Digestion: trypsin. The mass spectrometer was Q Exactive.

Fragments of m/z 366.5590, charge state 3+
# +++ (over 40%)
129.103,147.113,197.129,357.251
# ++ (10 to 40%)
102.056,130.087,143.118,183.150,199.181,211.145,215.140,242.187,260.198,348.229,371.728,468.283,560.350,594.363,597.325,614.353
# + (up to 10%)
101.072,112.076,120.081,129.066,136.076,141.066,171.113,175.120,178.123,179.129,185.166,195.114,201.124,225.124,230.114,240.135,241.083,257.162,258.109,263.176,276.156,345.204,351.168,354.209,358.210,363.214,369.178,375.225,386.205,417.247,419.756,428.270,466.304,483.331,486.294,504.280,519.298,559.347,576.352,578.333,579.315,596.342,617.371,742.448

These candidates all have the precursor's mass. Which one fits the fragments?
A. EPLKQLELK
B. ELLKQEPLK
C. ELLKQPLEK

The answer is B.

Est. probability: 99%
Fragment annotation:
101.072: Q immonium
102.056: a1
129.103: y1-H2O
130.087: y1-NH3
147.113: y1
179.129: y3 2+
183.150: int. PL-CO
211.145: int. PL
215.140: a2
225.124: b2-H2O
230.114: int. QE-CO
242.187: y2-H2O
257.162: int. KQ
258.109: int. QE
260.198: y2
357.251: y3
363.214: y6-NH3 2+
371.728: y6 2+
386.205: int. KQE
419.756: y7-NH3 2+
428.270: y7 2+
466.304: b4-H2O
468.283: y4-H2O
483.331: int. LLKQ
486.294: y4
594.363: b5-H2O
596.342: y5-H2O
597.325: y5-NH3
614.353: y5
742.448: y6